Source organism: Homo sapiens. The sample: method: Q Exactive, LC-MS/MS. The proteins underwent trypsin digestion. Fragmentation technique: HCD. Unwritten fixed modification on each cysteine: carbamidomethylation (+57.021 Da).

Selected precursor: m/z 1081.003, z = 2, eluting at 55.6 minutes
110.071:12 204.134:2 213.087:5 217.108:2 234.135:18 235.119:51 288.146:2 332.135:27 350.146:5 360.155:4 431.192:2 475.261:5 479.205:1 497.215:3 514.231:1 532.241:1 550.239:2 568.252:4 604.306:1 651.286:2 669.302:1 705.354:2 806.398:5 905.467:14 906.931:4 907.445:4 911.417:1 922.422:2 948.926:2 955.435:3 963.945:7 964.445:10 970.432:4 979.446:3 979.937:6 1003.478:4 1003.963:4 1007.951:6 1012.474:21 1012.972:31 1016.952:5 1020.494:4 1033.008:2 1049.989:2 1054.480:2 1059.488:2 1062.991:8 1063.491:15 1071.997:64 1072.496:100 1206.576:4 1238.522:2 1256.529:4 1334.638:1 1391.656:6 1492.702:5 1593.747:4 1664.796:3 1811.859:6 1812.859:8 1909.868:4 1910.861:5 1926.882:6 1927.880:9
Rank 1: HPDFATTGQWDVTTERDGK [almost certain, 99%]
PTMs: none
Monoisotopic mass: 2159.9872 Da
Backbone bonds with an ion: 17 of 18
Protein's organism: Homo sapiens
Residues whose order the peaks leave open: R16-D17
Fragment annotation:
y2+	204.134
y4+	475.261
y5+	604.306
y6+	705.354
y7+	806.398
y8+	905.467
y9+	1020.494
y10+	1206.576
y11+	1334.638
y12+	1391.656
y13+	1492.702
y14+	1593.747
y15+	1664.796
y16+	1811.859
y17+	1926.882
y17++	963.945
y18++	1012.474
b2+	235.119
b3+	350.146
b4+	497.215
b5+	568.252
b6+	669.302
b9+	955.435
b11+	1256.529
b17++	979.446
b18++	1007.951
y9-NH3+	1003.478
y17-NH3+	1909.868
y18-NH3++	1003.963
b2-H2O+	217.108
b3-H2O+	332.135
b4-H2O+	479.205
b5-H2O+	550.239
b6-H2O+	651.286
b11-H2O+	1238.522
b17-H2O++	970.432
prec-H2O++	1071.997
prec-NH3++	1072.496
int(PD)	213.087
int(PDF)	360.155
int(PDFA)	431.192
int(PDFAT)	532.241
H immonium	110.071
y17++ M+1	964.445
y18++ M+1	1012.972
y16+ M+1	1812.859
y17-NH3+ M+1	1910.861
y17+ M+1	1927.880